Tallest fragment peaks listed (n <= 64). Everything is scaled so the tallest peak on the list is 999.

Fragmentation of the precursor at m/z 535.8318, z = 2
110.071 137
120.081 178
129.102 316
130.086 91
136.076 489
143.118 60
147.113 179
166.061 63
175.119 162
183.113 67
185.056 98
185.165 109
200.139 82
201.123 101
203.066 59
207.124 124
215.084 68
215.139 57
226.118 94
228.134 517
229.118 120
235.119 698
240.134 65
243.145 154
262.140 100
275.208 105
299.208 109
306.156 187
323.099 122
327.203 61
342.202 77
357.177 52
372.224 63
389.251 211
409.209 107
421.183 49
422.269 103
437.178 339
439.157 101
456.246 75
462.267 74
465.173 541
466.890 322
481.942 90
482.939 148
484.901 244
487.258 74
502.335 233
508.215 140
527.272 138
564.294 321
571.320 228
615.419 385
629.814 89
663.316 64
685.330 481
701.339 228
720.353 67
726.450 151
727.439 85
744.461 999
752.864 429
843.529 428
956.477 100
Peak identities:
  744.461 y6
  228.134 b3
  843.529 y7
  615.419 y5
  129.102 y1-H2O
  502.335 y4
  389.251 y3
  147.113 y1
  726.450 y6-H2O
  299.208 a4
  275.208 y2
  422.269 y7²⁺
  130.086 y1-NH3
  727.439 y6-NH3
  200.139 a3
  342.202 int. LVE
  456.246 b5
  372.224 y3-NH3
  327.203 b4
Shortlist:
* GGLVEIINKK (confident)
Mods: none; Formula: C48H87N13O14; Calculated monoisotopic mass: 1069.6495 Da; Precursor mass error: -0.5 ppm; Matched intensity: 36%; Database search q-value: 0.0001; Source protein: AT-rich interactive domain-containing protein 3B (ARID3B, Q8IVW6); Position in protein: 260-269; Species: Homo sapiens; Order taken from the database: G1-L3

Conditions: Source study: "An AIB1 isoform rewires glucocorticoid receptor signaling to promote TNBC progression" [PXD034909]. The biological material was derived from Homo sapiens. Sample conditions: strain: HEK-293T; material: cells; genotype: transient overexpression of murine AIB1 exon 5 skipped isoform (AIB1∆5); time: 24 h after transfection; treatment: pull-down with anti-AIB1 antibody; extract: AIB1 immunoprecipitate. The proteins were cleaved with trypsin. How were the spectra acquired? On Orbitrap Fusion Lumos, using HCD.